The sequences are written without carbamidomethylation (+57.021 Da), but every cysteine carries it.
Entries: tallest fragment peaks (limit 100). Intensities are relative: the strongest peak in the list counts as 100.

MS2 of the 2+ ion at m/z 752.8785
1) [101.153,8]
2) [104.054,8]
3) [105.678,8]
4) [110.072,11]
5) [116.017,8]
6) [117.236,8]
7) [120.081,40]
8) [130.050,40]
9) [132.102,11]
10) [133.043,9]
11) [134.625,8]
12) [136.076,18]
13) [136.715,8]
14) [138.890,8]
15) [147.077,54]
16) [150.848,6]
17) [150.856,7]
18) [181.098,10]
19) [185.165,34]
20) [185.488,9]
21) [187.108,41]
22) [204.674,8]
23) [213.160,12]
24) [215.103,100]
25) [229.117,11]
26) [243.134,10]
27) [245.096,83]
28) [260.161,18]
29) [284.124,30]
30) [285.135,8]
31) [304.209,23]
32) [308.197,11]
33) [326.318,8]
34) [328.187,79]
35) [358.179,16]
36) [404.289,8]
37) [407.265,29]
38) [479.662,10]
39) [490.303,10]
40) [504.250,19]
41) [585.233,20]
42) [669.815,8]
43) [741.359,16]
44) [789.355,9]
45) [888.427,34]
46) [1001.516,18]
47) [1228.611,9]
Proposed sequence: VLDFEHFLP[Oxidation]MLQ
Estimated confidence: 0.60
Other contenders: VLDFEHFLPM[Oxidation]LQ (confidence 0.40)
Protein match: Myosin light polypeptide 6 (MYL6, P60660) | Location: 64-75
Annotation (top candidate): M immonium = 104.054 | H immonium = 110.072 | F immonium = 120.081 | y1-NH3+ = 130.050 | y1+ = 147.077 | a2+ = 185.165 | b2+ = 213.160 | internal LD = 229.117 | y2-NH3+ = 243.134 | internal P[Oxidation]M = 245.096 | y2+ = 260.161 | internal HF = 285.135 | b3+ = 328.187 | internal LP[Oxidation]M = 358.179 | y4+ = 504.250 | b6+ = 741.359 | b7+ = 888.427 | b8+ = 1001.516

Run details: In terms of species, the sample is from Homo sapiens. Brain microvessel protein solubilised with sodium deoxycholate, FASP digestion with Lys-C and trypsin, C18 desalting; 180 min reversed-phase gradient on UltiMate 3000 nanoLC coupled to Q Exactive HF, positive mode data-dependent acquisition. The sample: material: brain microvessels; extract: tryptic peptides (FASP). Proteolysis was carried out with trypsin. Instrument: Q Exactive HF; fragmentation: HCD.